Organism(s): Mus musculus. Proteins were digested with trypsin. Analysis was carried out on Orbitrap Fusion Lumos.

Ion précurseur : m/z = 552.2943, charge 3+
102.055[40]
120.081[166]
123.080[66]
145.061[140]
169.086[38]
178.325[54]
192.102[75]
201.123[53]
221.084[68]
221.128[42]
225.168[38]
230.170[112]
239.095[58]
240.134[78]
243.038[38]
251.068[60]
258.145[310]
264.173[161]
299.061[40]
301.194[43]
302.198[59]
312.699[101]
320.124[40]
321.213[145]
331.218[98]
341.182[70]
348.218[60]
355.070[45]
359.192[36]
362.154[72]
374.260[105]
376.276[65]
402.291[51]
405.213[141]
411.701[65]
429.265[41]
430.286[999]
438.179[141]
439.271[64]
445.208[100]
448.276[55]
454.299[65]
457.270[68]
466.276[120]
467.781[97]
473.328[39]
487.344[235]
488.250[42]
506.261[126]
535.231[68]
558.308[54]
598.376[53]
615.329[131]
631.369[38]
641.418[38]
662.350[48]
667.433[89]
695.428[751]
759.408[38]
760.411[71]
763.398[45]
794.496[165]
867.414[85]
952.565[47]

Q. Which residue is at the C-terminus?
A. That is glycine (G).

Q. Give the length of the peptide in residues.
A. Peptide length = 14 residues.

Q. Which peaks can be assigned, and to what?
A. 243.04 (y2 +S(ph)G), 331.22 (b1 +(tmt)-T), 430.29 (b2 +V), 695.43 (b5 +PPA), 794.50 (b6 +V), 952.57 (b8 +TG), 145.06 (y2-H3PO4), 258.15 (y3-H3PO4), 405.21 (y4-H3PO4), 506.26 (y5-H3PO4), 662.35 (y7-H3PO4), 763.40 (y8-H3PO4), 402.29 (a2), 667.43 (a5), 201.12 (int(VT)), 359.19 (int(TGVT)), 120.08 (imm F), 230.17 (intact tag)

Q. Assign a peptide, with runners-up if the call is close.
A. (tmt)-TVPPAVTGVTFLS(ph)G, probability 99%